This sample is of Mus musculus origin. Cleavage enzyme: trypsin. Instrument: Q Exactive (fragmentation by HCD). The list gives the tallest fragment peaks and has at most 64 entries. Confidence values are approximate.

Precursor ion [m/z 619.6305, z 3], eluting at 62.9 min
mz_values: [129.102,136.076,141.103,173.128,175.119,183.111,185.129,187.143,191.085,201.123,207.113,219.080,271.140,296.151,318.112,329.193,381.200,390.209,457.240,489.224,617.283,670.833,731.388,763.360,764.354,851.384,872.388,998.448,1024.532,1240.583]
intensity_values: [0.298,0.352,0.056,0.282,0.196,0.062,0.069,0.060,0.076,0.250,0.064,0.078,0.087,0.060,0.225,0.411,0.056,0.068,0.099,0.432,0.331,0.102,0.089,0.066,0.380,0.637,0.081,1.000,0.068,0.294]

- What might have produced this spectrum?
  ISMADVK(gg)FSFQC(cam)PGR
P(correct): 0.99
Not ruled out: none in contention

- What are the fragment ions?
  998.448 y8, 851.384 y7, 489.224 y4, 329.193 y3, 764.354 y6, 617.283 y5, 173.128 a2, 201.123 b2, 318.112 internal MAD, 175.119 y1, 457.240 internal DVK(gg), 219.080 internal SM, 191.085 internal SM-28, 763.360 y12^2+, 183.111 b2-18

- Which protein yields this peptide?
  Scaffold protein ILK (Ilk, O55222), residues 335 to 349.

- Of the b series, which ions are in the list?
  b2.

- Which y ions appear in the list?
  y1, y3, y4, y5, y6, y7, y8 and y12.

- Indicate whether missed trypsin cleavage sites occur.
  No site was missed.